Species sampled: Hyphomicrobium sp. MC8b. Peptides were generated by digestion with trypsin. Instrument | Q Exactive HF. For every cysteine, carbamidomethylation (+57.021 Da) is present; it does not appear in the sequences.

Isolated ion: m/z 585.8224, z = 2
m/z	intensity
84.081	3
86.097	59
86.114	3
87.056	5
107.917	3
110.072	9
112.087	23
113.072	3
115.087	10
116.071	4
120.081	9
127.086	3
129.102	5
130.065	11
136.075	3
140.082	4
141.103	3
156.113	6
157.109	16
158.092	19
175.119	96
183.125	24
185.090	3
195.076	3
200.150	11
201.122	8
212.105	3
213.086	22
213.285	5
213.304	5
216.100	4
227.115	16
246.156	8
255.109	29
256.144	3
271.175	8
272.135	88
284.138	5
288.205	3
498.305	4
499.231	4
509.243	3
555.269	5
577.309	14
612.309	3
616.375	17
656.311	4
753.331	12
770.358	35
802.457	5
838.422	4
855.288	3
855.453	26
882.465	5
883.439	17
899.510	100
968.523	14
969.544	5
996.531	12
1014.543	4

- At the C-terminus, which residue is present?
  Arginine, R.

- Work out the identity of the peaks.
  899.510 is y7, 175.119 is y1, 272.135 is b2, 86.097 is imm. L/I, 770.358 is b6, 255.109 is b2-NH3, 855.453 is a7, 112.087 is imm. R-NH3, 213.086 is internal-DP, 158.092 is y1-NH3, 616.375 is y5, 883.439 is b7, 157.109 is y1-H2O, 577.309 is parent-NH3²⁺, 996.531 is b8, 753.331 is b6-NH3, 271.175 is y2-NH3, 284.138 is internal-PW, 802.457 is y6, 87.056 is imm. N, 555.269 is b4, 499.231 is internal-PWTN, 656.311 is b5, 216.100 is internal-TN, 1014.543 is y8, 498.305 is y4-NH3, 288.205 is y2, 256.144 is internal-PW-CO, 185.090 is internal-DP-CO

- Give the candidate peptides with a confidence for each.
  RDPWTNILR
How sure: 0.99

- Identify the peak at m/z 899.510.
  That peak, m/z 899.510, is y7: the last 7 residues (PWTNILR), charge 1+.

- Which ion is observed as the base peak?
  Ion y7 is the peak at m/z 899.510: the last 7 residues (PWTNILR), charge 1+.

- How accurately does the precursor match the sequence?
  The calculated value is m/z 585.8225, and the resulting error is -0.3 ppm.

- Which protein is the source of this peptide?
  Heterodimeric methylmalonyl-CoA mutase small subunit (SAMN04488557_0729, A0A1I7MXZ7, Hyphomicrobium facile), residues 318 to 326 (shared; other genes: 1).